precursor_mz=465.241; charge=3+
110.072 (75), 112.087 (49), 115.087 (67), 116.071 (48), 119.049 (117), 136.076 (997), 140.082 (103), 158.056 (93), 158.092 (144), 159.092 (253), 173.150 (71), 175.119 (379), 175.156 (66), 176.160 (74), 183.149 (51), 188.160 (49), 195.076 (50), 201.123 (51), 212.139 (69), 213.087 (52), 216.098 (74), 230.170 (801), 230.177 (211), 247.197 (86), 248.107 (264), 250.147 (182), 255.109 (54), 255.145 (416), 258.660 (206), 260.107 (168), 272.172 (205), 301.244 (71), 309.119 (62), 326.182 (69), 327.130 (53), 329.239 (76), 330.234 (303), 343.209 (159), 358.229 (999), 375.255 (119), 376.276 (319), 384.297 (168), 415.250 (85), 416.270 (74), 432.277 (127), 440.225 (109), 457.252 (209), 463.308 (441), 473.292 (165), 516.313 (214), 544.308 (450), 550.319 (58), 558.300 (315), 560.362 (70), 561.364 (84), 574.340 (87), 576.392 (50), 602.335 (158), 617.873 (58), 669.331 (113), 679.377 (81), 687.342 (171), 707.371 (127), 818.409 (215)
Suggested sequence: (tmt)-QWYETNAPR 99%
PTMs: a TMT 6/10/11-plex tag on the N-terminus; Molecular formula: C60[13C]4H93N16[15N]O18; Monoisotopic mass: 1392.6989 Da; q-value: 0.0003; From protein: Keratin, type I cytoskeletal 20 (KRT20, P35900); Location: 104-112; Organism: Homo sapiens; Observed mass: 1392.701 Da
Fragment assignments: 112.087 (Imm-R-NH3), 136.076 (Imm-Y), 158.092 (y1-NH3), 159.092 (Imm-W), 175.119 (y1), 216.098 (internal TN), 230.170 (whole tag), 255.145 (y2-NH3), 272.172 (y2), 326.182 (y3-NH3), 330.234 (a1), 343.209 (y3), 358.229 (b1), 440.225 (y4-NH3), 457.252 (y4), 516.313 (a2), 544.308 (b2), 558.300 (y5), 669.331 (y6-H2O), 679.377 (a3), 687.342 (y6), 707.371 (b3), 818.409 (b4-H2O)

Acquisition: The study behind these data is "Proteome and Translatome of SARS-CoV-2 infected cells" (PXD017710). The sample originates from Homo sapiens. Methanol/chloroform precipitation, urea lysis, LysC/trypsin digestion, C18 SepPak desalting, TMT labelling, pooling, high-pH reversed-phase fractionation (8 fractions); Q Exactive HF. Experimental condition: run type: fraction series; material: cells; fraction: 3. The sample was digested using trypsin. Fragmentation was carried out by HCD, with Q Exactive HF as the instrument.